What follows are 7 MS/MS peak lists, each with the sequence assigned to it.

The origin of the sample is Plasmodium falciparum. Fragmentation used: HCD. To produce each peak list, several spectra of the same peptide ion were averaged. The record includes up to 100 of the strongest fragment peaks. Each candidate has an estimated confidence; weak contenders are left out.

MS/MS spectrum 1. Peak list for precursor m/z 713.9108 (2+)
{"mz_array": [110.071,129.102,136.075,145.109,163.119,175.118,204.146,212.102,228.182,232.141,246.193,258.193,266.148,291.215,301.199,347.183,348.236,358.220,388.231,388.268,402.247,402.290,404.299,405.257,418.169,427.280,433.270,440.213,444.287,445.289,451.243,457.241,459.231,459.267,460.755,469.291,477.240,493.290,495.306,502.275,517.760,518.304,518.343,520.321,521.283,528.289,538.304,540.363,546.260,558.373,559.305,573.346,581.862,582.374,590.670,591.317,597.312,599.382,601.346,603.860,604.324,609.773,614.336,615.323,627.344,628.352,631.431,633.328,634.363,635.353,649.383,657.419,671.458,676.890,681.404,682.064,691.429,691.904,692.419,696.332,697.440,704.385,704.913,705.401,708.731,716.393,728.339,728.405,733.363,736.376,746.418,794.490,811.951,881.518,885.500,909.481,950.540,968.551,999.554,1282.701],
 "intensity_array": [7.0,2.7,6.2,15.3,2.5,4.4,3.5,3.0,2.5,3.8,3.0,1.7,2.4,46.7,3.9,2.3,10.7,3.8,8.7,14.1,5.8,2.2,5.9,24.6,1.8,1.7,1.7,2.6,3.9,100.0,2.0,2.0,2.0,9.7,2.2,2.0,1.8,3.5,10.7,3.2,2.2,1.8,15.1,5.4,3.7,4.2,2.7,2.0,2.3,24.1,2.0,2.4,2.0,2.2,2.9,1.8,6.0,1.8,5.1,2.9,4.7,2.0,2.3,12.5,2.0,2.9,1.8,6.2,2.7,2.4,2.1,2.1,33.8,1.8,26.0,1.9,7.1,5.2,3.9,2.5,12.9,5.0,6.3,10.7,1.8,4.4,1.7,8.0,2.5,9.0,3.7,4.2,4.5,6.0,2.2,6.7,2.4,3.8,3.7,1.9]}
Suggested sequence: (+144.10)-SLNSSIYINK(+144.10)
Est. probability: 99%
Peak identities: imm(Y) at 136.075, whole tag at 145.109, a1 at 204.146, b1 at 232.141, y1 at 291.215, y2-17 at 388.231, y2 at 405.257, b3 at 459.267, y3 at 518.343, b4-18 at 528.289, b5-18 at 615.323, b5 at 633.328, y4 at 681.404, parent-18^2+ at 704.913, parent-17^2+ at 705.401, b6-18 at 728.405, b6 at 746.418, y5 at 794.490, y6 at 881.518, b7 at 909.481, y7-18 at 950.540, y7 at 968.551

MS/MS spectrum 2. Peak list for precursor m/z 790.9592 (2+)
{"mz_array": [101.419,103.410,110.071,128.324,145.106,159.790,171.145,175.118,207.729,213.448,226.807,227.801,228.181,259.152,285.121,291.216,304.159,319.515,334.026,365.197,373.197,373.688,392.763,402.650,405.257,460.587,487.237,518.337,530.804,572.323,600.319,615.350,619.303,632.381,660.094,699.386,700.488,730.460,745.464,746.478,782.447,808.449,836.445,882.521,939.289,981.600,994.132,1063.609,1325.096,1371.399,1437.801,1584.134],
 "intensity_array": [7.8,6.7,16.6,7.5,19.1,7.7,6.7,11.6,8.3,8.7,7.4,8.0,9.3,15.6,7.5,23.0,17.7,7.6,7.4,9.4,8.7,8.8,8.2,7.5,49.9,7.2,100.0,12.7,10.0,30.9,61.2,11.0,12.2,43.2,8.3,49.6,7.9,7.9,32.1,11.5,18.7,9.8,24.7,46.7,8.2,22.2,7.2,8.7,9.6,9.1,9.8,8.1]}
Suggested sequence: (+144.10)-NNNIVHININK(+144.10)
Est. probability: 99%
Peak identities: imm(H) at 110.071, whole tag at 145.106, b1 at 259.152, y1 at 291.216, internal-HIN at 365.197, b2 at 373.197, y2 at 405.257, b3 at 487.237, y3 at 518.337, a4 at 572.323, b4 at 600.319, y4-17 at 615.350, y4 at 632.381, b5 at 699.386, y5 at 745.464, y5 M+1 at 746.478, parent-17^2+ at 782.447, a6 at 808.449, b6 at 836.445, y6 at 882.521, y7 at 981.600

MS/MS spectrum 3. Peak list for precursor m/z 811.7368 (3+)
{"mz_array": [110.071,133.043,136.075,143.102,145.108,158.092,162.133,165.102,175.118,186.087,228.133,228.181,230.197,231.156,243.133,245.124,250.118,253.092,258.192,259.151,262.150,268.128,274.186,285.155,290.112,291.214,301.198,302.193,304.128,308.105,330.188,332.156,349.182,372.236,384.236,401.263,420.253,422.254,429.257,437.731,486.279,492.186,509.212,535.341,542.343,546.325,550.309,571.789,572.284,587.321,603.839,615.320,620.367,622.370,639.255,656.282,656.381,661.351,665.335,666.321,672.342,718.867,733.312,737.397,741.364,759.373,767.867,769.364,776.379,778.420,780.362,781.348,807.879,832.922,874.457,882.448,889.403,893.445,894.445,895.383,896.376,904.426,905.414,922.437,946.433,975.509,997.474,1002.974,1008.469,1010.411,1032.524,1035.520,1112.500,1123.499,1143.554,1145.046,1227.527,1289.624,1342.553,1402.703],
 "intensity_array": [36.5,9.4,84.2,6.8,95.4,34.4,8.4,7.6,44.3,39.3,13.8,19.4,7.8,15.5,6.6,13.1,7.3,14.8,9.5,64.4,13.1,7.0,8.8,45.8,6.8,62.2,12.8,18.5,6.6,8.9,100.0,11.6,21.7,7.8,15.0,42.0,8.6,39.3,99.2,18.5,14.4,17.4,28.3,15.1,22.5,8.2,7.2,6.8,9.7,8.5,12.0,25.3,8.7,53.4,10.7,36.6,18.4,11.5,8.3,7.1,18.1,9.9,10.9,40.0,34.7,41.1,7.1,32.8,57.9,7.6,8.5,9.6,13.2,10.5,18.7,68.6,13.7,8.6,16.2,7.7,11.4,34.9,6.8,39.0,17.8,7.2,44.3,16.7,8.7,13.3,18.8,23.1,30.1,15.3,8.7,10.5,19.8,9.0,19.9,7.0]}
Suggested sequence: (+144.10)-NAVINYK(+144.10)DDDDILFC(+57.02)SSR
Est. probability: 99%
Peak identities: imm(C(cam)) at 133.043, imm(Y) at 136.075, whole tag at 145.108, y1-17 at 158.092, y1 at 175.118, internal-IN at 228.133, a1 at 231.156, y2-17 at 245.124, b1 at 259.151, y2 at 262.150, a2 at 302.193, internal-FC(+57.02) at 308.105, b2 at 330.188, y3-17 at 332.156, y3 at 349.182, a3 at 401.263, b3 at 429.257, y4-17 at 492.186, y4 at 509.212, b4 at 542.343, b7^2+ at 546.325, internal-NYK(+144.10) at 550.309, b8^2+ at 603.839, y5-17 at 639.255, y5 at 656.282, b5 at 656.381, b9^2+ at 661.351, internal-NYK(+144.10)D at 665.335, internal-YK(+144.10)DD at 666.321, b10^2+ at 718.867, b11-17^2+ at 767.867, y6 at 769.364, b11^2+ at 776.379, y12^2+ at 807.879, b12^2+ at 832.922, y7 at 882.448, y13^2+ at 889.403, y14^2+ at 946.433, y8 at 997.474, y15^2+ at 1002.974, y9 at 1112.500, y10 at 1227.527, y11 at 1342.553

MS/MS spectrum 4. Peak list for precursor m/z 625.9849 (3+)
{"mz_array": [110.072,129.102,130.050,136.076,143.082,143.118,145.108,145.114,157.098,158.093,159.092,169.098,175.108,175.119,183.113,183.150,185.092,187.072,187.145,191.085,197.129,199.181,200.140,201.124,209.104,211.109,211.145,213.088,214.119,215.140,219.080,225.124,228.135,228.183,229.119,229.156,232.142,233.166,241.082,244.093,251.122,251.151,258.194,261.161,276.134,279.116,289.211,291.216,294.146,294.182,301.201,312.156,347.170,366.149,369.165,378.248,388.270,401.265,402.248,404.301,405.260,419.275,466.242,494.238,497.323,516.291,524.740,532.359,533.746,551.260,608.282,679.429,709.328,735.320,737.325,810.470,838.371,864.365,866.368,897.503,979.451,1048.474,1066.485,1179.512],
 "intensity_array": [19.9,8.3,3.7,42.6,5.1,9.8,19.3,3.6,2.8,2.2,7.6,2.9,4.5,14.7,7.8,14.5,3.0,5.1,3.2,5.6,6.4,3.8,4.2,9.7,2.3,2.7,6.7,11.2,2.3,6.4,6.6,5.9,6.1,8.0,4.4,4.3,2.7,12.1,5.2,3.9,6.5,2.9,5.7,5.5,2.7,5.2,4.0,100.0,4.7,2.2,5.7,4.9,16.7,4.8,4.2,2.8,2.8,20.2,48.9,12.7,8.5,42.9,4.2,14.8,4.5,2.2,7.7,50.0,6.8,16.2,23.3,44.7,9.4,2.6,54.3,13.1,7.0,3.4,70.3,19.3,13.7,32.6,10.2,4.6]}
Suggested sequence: (+144.10)-SDFGGEELSMFLQK(+144.10)
Est. probability: 99%
Peak identities: whole tag at 145.108, internal-LS-18 at 183.113, internal-GE at 187.072, internal-SM-28 at 191.085, internal-LS at 201.124, internal-SM at 219.080, b1 at 232.142, internal-FL-28 at 233.166, internal-GGE at 244.093, internal-MF-28 at 251.122, internal-FL at 261.161, internal-MF at 279.116, y1 at 291.216, b2 at 347.170, internal-SMF at 366.149, y2-18 at 401.265, y2-17 at 402.248, y2 at 419.275, a3 at 466.242, b3 at 494.238, y3 at 532.359, b4 at 551.260, b5 at 608.282, y4 at 679.429, a6 at 709.328, b6 at 737.325, y5 at 810.470, a7 at 838.371, b7 at 866.368, y6 at 897.503, b8 at 979.451, b9-18 at 1048.474, b9 at 1066.485, b10-18 at 1179.512

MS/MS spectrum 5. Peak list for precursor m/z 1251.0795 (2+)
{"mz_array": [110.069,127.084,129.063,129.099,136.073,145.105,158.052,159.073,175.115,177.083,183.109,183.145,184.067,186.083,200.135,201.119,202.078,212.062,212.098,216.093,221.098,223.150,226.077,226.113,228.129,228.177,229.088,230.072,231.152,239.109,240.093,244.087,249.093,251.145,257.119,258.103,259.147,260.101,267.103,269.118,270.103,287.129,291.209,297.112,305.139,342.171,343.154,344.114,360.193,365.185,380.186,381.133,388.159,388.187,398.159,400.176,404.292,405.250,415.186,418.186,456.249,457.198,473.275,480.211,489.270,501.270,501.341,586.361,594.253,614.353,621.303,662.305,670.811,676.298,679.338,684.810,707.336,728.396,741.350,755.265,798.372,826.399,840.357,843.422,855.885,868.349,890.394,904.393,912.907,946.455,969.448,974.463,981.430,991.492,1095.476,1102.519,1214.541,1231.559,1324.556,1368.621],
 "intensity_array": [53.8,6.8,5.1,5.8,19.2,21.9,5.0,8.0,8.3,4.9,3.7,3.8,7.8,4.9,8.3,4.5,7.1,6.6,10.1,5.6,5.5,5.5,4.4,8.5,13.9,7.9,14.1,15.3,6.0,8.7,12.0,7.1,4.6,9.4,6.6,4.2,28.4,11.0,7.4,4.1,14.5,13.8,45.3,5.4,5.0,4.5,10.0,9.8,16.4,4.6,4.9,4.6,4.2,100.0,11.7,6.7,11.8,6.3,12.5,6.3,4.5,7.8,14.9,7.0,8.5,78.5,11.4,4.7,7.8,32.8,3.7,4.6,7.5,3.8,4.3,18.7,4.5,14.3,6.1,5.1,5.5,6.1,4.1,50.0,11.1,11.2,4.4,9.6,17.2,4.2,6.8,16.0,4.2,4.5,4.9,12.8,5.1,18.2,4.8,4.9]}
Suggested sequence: (+144.10)-NEILNDMQEHLNDNLMQQGT
Est. probability: 99%
Peak identities: imm(H) at 110.069, whole tag at 145.105, y2-18 at 159.073, y2 at 177.083, internal-QG at 186.083, internal-LN-28 at 200.135, internal-ND-28 at 202.078, internal-HL-28 at 223.150, internal-LN at 228.129, internal-ND at 230.072, a1 at 231.152, internal-EH-28 at 239.109, internal-QE-18 at 240.093, internal-EH-18 at 249.093, internal-HL at 251.145, internal-QQ at 257.119, internal-QE at 258.103, b1 at 259.147, internal-MQ at 260.101, internal-EH at 267.103, y3-18 at 287.129, y3 at 305.139, internal-LND at 343.154, internal-NDN at 344.114, a2 at 360.193, internal-HLN at 365.185, internal-EHL at 380.186, internal-MQQ at 388.159, b2 at 388.187, y4-18 at 415.186, internal-LNDN at 457.198, a3 at 473.275, internal-HLND at 480.211, b3 at 501.270, a4 at 586.361, b4 at 614.353, b10-17^2+ at 676.298, b10^2+ at 684.810, b5 at 728.396, b11^2+ at 741.350, b12^2+ at 798.372, b6-17 at 826.399, b6 at 843.422, b13^2+ at 855.885, b14-17^2+ at 904.393, b14^2+ at 912.907, a7 at 946.455, b15^2+ at 969.448, b7 at 974.463, b8 at 1102.519, b9-17 at 1214.541, b9 at 1231.559, b10 at 1368.621

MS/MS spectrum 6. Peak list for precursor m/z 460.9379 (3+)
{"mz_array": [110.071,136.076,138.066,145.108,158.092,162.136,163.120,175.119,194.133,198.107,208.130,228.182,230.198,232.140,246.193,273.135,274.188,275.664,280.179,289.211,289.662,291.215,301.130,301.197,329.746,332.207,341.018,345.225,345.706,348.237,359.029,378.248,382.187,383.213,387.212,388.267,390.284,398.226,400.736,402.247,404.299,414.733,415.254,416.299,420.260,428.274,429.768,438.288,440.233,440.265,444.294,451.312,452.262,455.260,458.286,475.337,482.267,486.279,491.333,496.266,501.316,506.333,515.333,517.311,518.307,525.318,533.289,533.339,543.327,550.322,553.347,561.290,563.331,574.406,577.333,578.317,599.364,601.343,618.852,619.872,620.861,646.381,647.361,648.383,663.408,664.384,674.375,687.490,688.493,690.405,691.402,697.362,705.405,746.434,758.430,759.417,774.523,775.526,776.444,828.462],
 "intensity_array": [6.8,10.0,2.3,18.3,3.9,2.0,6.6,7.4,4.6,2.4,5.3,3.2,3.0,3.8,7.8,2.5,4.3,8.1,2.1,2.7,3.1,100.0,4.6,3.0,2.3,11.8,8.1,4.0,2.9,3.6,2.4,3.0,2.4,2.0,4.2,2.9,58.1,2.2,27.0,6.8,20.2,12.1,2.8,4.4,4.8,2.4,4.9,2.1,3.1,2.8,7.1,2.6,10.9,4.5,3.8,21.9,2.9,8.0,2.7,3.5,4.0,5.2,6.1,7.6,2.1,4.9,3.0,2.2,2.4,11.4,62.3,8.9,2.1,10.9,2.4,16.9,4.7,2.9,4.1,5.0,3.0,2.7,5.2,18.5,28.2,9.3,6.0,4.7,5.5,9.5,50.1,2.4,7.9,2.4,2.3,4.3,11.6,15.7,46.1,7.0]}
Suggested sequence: (+144.10)-RNYLHYVK(+144.10)
Est. probability: 99%
Peak identities: imm(H) at 110.071, imm(Y) at 136.076, whole tag at 145.108, b2^2+ at 208.130, internal-HY-28 at 273.135, y1-17 at 274.188, b3^2+ at 289.662, y1 at 291.215, internal-HY at 301.130, y4^2+ at 345.706, y2 at 390.284, b2-17 at 398.226, y5^2+ at 402.247, b5^2+ at 414.733, b2 at 415.254, parent-17^3+ at 455.260, b6^2+ at 496.266, a3 at 550.322, y3 at 553.347, b3-17 at 561.290, b3 at 578.317, a4 at 663.408, b4-17 at 674.375, y4 at 690.405, b4 at 691.402, b5 at 828.462

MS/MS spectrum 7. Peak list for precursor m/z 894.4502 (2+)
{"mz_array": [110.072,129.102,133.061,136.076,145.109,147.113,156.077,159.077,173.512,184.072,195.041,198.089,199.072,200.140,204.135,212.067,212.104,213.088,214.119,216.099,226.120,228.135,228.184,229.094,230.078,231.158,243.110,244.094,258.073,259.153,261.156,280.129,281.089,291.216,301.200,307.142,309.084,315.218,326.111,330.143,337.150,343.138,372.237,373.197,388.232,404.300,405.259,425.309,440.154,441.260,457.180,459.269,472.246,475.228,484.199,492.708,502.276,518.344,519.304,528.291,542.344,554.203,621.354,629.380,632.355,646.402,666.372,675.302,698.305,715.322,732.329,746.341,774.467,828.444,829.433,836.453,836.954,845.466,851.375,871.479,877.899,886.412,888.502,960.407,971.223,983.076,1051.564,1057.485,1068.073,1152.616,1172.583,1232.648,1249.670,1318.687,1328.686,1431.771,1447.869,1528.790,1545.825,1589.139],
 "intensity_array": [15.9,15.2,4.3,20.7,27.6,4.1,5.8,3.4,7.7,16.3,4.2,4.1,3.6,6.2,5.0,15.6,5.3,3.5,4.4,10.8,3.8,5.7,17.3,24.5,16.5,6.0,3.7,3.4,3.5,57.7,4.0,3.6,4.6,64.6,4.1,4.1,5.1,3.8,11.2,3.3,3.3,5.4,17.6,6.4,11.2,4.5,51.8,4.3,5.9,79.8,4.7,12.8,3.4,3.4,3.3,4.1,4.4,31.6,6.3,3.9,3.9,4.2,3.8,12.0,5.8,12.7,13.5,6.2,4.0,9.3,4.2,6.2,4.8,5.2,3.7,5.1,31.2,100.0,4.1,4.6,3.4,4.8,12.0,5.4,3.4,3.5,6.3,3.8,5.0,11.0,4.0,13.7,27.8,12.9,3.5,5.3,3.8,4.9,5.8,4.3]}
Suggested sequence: (+144.10)-NIS(+79.97)PTYNQQLNK(+144.10)
Est. probability: 98%
Peak identities: imm(Y) at 136.076, whole tag at 145.109, internal-LN-28 at 200.140, internal-LN at 228.135, a1 at 231.158, internal-NQ at 243.110, b1 at 259.153, internal-IS(+79.97) at 281.089, y1 at 291.216, b2 at 372.237, y2-17 at 388.232, y2 at 405.259, b3-98 at 441.260, y3 at 518.344, y4-17 at 629.380, y4 at 646.402, internal-PTYNQQ at 732.329, y5 at 774.467, parent-98^2+ at 845.466, y6-17 at 871.479, y6 at 888.502, y7 at 1051.564, y8 at 1152.616, b9-98 at 1172.583, y9-17 at 1232.648, y9 at 1249.670, y10-98 at 1318.687, y11-98 at 1431.771